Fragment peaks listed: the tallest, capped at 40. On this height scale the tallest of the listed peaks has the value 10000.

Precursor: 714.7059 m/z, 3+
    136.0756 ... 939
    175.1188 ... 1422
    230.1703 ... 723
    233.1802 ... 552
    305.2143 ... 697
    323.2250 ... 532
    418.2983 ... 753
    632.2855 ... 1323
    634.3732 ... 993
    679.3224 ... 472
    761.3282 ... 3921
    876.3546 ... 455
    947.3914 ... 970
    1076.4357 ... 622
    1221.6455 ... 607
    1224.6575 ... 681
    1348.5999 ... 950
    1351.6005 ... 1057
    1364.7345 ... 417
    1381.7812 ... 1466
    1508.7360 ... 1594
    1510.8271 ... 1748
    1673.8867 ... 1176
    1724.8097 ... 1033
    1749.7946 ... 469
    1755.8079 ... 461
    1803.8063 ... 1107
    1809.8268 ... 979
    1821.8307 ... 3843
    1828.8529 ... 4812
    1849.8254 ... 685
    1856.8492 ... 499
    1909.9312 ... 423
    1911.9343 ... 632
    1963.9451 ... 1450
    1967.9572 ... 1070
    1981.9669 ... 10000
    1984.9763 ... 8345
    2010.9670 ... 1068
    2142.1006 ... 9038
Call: (tmtpro)-LTDK(tmtpro)EADEYYMR
Certainty: confident, 99%
Other candidates: none
Modified residues: a TMTpro tag on the N-terminus and a TMTpro tag on K4
Chemical formula: C82[13C]14H150N18[15N]4O30S
Monoisotopic mass: 2141.0960 Da
Error: -0.1 ppm
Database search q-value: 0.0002
Observed mass: 2141.096 Da
Order not shown by the fragments: T2-D3, Y10-M11
Peak identities: 2142.1006: precursor | 761.3282: y5 | 1510.8271: b8 | 1508.7360: y9 | 1381.7812: b7 | 175.1188: y1 | 632.2855: y4 | 1673.8867: b9 | 1724.8097: y11 | 634.3732: b3 | 947.3914: y7 | 136.0756: immonium Y | 418.2983: b1 | 305.2143: tag ion | 1076.4357: y8 | 876.3546: y6

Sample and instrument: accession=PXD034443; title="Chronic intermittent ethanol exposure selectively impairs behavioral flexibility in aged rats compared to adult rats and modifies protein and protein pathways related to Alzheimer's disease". In terms of species, the sample is from Rattus norvegicus. Conditions of this sample: material: hippocampus; time: aged (70 weeks old at start); tmt mix: ethanol gavage and water gavage rats; fraction: 23. Proteins were proteolysed with trypsin. Which instrument? Q Exactive HF.